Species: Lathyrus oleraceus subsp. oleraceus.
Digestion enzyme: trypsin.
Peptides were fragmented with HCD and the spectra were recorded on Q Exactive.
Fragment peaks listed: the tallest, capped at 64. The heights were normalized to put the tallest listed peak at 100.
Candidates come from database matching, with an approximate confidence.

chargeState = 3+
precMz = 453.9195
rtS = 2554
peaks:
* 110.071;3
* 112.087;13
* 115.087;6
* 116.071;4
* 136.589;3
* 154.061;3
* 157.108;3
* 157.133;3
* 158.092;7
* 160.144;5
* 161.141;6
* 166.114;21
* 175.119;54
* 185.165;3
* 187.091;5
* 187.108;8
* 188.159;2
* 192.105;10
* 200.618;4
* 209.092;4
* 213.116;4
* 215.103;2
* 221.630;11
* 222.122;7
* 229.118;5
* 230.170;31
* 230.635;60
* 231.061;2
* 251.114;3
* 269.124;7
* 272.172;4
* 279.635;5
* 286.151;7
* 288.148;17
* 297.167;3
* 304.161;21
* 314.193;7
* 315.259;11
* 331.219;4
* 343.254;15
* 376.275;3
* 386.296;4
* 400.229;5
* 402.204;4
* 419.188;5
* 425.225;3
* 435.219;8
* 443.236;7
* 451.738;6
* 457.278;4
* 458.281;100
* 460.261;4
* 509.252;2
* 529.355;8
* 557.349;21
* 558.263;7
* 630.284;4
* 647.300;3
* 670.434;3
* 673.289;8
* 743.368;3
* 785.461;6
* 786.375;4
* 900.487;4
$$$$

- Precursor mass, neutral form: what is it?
  1358.737 Da [(m/z − 1.00728) × 3].

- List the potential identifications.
  (tmt)-LDVLDDERR (0.99)

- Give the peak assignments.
  b2 = 458.281, y3^2+ = 230.635, y1 = 175.119, intact tag = 230.170, y2^2+ = 166.114, b3 = 557.349, y4^2+ = 288.148, b1 = 343.254, imm(R-NH3) = 112.087, y3-H2O^2+ = 221.630, a1 = 315.259, a3 = 529.355, y5-NH3 = 673.289, int. DV-CO = 187.108, y3-NH3 = 443.236, y1-NH3 = 158.092, y2-NH3 = 314.193, y3-NH3^2+ = 222.122, int. ER = 286.151, y4-NH3 = 558.263, y7^2+ = 451.738, b5 = 785.461, int. LD = 229.118, y4-NH3^2+ = 279.635, y2 = 331.219, y3 = 460.261, b6 = 900.487, y6-NH3 = 786.375, y6^2+ = 402.204, b4 = 670.434, y1-H2O = 157.108, int. DV = 215.103, y8^2+ = 509.252, int. DD = 231.061

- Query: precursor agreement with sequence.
  The computed m/z is 453.9192; the error is therefore +0.7 ppm.

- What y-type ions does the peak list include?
  y1, y2, y3, y4, y6, y7 and y8.

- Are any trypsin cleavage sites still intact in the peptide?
  The enzyme failed to cut after R8, giving a count of 1.

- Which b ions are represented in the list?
  b1, b2, b3, b4, b5 and b6.